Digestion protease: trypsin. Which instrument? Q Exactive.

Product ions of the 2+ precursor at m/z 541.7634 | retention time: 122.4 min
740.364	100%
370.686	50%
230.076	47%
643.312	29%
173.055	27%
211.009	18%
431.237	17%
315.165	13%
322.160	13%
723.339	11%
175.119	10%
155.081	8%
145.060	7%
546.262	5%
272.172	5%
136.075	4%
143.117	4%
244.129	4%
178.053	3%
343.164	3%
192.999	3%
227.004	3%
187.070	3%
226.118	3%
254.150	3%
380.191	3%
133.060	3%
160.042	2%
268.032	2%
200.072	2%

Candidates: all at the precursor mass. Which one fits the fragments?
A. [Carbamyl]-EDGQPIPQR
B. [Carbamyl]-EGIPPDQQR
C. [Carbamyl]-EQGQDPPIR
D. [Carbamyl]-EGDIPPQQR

B

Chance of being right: 0.90
Fragment assignments: 175.12 (y1), 431.24 (y3), 546.26 (y4), 643.31 (y5), 322.16 (y5^2), 740.36 (y6), 370.69 (y6^2), 173.06 (b1), 230.08 (b2), 343.16 (b3), 723.34 (y6-NH3), 145.06 (a1), 315.17 (a3)